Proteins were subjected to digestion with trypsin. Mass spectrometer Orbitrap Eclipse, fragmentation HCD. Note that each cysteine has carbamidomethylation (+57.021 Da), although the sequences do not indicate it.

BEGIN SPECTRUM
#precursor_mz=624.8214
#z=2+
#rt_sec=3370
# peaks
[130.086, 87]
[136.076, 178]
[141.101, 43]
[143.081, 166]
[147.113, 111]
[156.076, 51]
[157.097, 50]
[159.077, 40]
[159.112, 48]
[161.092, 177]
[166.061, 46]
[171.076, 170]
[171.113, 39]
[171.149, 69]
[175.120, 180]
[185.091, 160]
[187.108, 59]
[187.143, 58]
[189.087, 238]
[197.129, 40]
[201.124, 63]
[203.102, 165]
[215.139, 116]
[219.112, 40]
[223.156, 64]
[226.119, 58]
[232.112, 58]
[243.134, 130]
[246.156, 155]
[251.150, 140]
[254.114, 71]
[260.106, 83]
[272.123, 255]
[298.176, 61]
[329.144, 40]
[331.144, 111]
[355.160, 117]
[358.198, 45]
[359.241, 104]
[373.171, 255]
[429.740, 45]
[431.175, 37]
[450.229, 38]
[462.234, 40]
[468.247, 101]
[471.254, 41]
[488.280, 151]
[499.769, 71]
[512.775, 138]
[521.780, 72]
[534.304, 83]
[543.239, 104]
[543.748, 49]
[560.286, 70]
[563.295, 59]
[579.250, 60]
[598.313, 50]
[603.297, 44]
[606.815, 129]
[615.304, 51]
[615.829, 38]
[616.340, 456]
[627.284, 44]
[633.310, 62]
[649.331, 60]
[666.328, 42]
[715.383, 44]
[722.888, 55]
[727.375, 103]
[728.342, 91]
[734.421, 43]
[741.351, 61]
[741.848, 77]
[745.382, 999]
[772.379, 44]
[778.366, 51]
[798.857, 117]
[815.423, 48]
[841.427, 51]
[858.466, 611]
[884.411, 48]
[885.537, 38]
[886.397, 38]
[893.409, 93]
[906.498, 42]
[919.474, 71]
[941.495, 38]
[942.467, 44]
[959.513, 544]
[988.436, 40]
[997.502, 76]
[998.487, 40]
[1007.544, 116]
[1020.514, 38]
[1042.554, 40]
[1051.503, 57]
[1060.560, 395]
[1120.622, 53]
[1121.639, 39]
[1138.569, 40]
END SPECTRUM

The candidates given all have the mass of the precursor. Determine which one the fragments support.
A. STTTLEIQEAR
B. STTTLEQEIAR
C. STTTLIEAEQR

B, i.e. STTTLEQEIAR.

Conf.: 99%
Fragment assignments:
  175.120 y1
  246.156 y2
  359.241 y3
  488.280 y4
  616.340 y5
  745.382 y6
  858.466 y7
  429.740 y7^2+
  959.513 y8
  1060.560 y9
  189.087 b2
  633.310 b6
  471.254 y4-NH3
  727.375 y6-H2O
  941.495 y8-H2O
  1042.554 y9-H2O
  521.780 y9-H2O^2+
  171.076 b2-H2O
  272.123 b3-H2O
  373.171 b4-H2O
  615.304 b6-H2O
  161.092 a2
  185.091 int TT-H2O
  187.143 int TL-CO
  197.129 int TL-H2O
  203.102 int TT
  215.139 int TL
  243.134 int LE